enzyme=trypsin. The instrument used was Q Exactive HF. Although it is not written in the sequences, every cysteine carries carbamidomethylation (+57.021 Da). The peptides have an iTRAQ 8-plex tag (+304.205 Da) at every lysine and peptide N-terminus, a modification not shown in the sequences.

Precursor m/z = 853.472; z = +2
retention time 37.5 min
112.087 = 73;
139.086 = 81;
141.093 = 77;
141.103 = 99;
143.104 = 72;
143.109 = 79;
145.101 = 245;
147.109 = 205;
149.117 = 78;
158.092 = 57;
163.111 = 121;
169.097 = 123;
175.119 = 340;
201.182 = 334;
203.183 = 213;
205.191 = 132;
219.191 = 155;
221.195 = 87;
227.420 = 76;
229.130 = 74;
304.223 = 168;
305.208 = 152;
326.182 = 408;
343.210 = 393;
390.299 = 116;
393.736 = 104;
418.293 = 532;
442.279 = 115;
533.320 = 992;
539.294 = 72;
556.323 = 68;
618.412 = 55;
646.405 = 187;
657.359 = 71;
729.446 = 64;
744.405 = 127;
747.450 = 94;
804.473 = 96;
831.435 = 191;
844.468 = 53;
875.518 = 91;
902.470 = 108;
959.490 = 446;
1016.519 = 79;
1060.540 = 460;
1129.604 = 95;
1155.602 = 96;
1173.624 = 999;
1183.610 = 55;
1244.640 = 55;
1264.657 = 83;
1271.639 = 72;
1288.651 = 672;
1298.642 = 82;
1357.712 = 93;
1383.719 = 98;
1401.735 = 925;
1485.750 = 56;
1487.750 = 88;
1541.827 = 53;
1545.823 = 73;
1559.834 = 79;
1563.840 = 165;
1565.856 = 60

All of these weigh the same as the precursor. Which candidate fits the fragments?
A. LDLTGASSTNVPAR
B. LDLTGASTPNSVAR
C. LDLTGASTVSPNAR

Choice A (LDLTGASSTNVPAR).

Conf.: 99%
Identified fragments: 175.12 [y1+], 343.21 [y3+], 442.28 [y4+], 556.32 [y5+], 657.36 [y6+], 744.41 [y7+], 831.44 [y8+], 902.47 [y9+], 959.49 [y10+], 1060.54 [y11+], 1173.62 [y12+], 1288.65 [y13+], 418.29 [b1+], 533.32 [b2+], 646.41 [b3+], 747.45 [b4+], 804.47 [b5+], 875.52 [b6+], 1264.66 [b10+], 158.09 [y1-NH3+], 229.13 [y2-NH3+], 326.18 [y3-NH3+], 539.29 [y5-NH3+], 1155.60 [y12-H2O+], 1271.64 [y13-NH3+], 729.45 [b4-H2O+], 390.30 [a1+], 618.41 [a3+], 844.47 [prec-H2O++], 141.10 [PA-CO internal], 169.10 [PA internal], 112.09 [Imm-R-NH3]